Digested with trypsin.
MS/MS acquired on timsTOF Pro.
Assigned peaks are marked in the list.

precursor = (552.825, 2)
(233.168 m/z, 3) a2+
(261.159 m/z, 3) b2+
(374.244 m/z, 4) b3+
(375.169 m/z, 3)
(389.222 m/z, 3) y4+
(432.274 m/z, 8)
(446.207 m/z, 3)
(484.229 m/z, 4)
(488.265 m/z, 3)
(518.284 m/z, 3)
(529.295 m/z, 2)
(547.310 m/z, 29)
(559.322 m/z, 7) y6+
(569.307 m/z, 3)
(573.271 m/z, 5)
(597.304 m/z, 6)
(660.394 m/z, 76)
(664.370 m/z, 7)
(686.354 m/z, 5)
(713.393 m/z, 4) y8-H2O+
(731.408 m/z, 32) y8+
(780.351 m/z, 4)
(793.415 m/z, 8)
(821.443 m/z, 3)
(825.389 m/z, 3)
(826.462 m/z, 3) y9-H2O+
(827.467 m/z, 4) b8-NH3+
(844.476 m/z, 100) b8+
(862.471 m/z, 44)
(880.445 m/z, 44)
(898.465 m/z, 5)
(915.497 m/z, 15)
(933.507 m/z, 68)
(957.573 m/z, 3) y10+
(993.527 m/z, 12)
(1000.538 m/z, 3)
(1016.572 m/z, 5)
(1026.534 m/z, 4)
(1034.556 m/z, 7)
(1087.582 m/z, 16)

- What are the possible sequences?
  1. FLLATGIQGGK (prob. 99%)

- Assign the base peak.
  The annotation at m/z 844.476 is b8+, which stands for the first 8 residues (FLLATGIQ), charge 1+.

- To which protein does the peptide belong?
  Microsomal glutathione S-transferase 1 (AM588_10004611, A0A0W8DD48), residues 20 to 30; it is shared, with other genes numbering 3.

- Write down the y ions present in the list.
  y4, y6, y8 and y10.